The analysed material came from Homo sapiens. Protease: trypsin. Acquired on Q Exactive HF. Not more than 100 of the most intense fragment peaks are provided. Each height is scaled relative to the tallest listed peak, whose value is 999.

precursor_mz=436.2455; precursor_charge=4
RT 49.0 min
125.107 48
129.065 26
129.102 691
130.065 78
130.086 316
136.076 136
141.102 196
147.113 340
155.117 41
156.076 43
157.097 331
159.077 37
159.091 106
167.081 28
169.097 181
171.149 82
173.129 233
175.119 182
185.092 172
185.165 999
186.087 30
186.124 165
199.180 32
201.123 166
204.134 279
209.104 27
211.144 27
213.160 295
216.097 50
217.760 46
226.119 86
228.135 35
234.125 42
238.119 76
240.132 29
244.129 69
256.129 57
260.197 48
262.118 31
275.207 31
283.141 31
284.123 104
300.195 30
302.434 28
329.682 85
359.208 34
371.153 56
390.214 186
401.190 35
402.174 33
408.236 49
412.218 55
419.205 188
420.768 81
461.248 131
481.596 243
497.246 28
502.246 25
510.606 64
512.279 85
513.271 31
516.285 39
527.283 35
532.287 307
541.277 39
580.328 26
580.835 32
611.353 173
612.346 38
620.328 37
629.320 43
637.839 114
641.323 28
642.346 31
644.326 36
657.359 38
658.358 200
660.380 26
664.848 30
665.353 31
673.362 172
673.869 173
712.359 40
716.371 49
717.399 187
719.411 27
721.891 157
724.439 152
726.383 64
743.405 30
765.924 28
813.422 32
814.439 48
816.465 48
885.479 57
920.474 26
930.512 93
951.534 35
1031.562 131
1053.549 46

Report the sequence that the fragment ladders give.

For precursor m/z 436.2455 and charge 4+: neutral mass 1740.953 Da.

With water plus a proton (19.018) as the starting point, the y ladder from the C-terminus reads:
y1 147.113: +128.095 = K
y2 204.134: +57.021 = G
y3 390.214: +186.080 = W
y4 461.248: +71.034 = A
y5 532.287: +71.039 = A
y6 717.399: +185.112 = K(+57.02)
y7 816.465: +99.066 = V
y8 930.512: +114.047 = N
y9 1031.562: +101.050 = T
From the final y ion to the whole peptide (MH+): 710.40 = residues left unassigned

b series (read from the N-terminus; start 1.007, a proton):
b2 213.160: +212.153 = maybe L/I + V; order not shown
b3 300.195: +87.035 = S

b 300.195 plus y 1031.562 differs from the neutral mass plus two protons by 411.21 = residues left unassigned

So far the sequence reads {212.153}S{411.21}TNVK(cam)AAWGK, with masses in place of the unread parts.

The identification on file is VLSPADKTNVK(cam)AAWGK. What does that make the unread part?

VL weighs 212.152, for the gap of 212.153.
PADK weighs 411.212, for the gap of 411.21.
Whole peptide: calculated 1740.952 Da, measured 1740.953.

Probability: 0.90
Fragment ions: 129.102 -> y1-18; 130.086 -> y1-17; 141.102 -> internal-PA-28; 147.113 -> y1; 157.097 -> internal-SP-28; 159.091 -> immonium W; 167.081 -> internal-SP-18; 169.097 -> internal-PA; 173.129 -> internal-LS-28; 185.092 -> internal-SP; 185.165 -> a2; 186.124 -> y2-18; 201.123 -> internal-LS; 204.134 -> y2; 213.160 -> b2; 216.097 -> internal-TN; 238.119 -> internal-SPA-18; 244.129 -> internal-DK; 256.129 -> internal-SPA; 284.123 -> internal-PAD; 300.195 -> b3; 359.208 -> y6^2; 371.153 -> internal-SPAD; 390.214 -> y3; 412.218 -> internal-PADK; 461.248 -> y4; 481.596 -> y13^3; 510.606 -> y14^3; 516.285 -> y9^2; 532.287 -> y5; 580.328 -> y10^2; 580.835 -> y10^2+i; 637.839 -> y11^2; 664.848 -> y12-17^2; 665.353 -> y12-17^2+i; 673.362 -> y12^2; 673.869 -> y12^2+i; 717.399 -> y6; 721.891 -> y13^2; 816.465 -> y7; 930.512 -> y8; 1031.562 -> y9